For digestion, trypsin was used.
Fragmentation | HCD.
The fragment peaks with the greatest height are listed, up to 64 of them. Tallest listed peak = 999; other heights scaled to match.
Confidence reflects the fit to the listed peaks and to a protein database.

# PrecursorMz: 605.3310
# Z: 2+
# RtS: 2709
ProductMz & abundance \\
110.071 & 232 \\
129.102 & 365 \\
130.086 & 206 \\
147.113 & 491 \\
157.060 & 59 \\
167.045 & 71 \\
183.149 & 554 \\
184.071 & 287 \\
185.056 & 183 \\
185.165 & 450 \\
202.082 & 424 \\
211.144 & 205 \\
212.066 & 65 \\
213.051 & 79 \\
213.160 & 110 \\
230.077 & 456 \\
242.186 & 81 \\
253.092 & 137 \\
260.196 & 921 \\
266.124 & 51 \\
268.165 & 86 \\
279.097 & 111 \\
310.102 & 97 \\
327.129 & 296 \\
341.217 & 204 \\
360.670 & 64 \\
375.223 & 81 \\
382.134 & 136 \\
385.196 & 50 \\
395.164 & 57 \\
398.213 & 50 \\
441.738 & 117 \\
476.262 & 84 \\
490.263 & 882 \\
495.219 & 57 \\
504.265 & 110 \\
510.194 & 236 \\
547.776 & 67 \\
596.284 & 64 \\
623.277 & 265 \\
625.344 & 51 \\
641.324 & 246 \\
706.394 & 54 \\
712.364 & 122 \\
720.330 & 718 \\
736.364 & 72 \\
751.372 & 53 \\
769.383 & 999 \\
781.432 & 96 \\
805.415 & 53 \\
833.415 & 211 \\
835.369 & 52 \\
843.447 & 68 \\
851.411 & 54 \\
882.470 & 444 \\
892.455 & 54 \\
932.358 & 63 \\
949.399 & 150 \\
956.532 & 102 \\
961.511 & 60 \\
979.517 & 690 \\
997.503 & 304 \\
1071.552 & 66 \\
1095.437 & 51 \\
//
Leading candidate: VIDTGVNINHK
Chance of being right: 99%
Not ruled out: -
Theoretical neutral mass: 1208.6513 Da; Backbone bonds with an ion: 6 of 10; Neutral mass: 1208.647 Da; Termini: one end was not made by the enzyme; Order not fixed by the main ion series: V1-I2, G5-V6, N7-I8, N9-H10
Labelled peaks: 147.113 [y1 +K], 398.213 [y3 +NH], 625.344 [y5 +NI], 781.432 [y7 +GV], 882.470 [y8 +T], 441.738 [y8++], 997.503 [y9 +D], 213.160 [b2 +VI], 129.102 [y1-H2O], 130.086 [y1-NH3], 185.165 [a2], 110.071 [imm H]